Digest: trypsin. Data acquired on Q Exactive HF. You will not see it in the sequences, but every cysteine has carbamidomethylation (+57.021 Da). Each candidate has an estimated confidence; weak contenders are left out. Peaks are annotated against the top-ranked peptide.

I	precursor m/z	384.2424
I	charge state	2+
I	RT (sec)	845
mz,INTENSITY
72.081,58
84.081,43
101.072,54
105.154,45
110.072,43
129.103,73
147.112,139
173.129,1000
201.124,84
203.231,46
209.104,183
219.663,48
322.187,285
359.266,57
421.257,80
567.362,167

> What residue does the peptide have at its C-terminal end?
K, lysine.

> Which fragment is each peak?
72.081: V immonium, 84.081: K-NH3 immonium, 110.072: H immonium, 129.103: y1-H2O, 147.112: y1, 173.129: a2, 201.124: b2, 209.104: internal AH, 322.187: internal AHL, 359.266: y3, 421.257: internal VAHL, 567.362: y5

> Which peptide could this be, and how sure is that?
TVAHLVK, probable

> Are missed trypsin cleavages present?
No missed cleavages.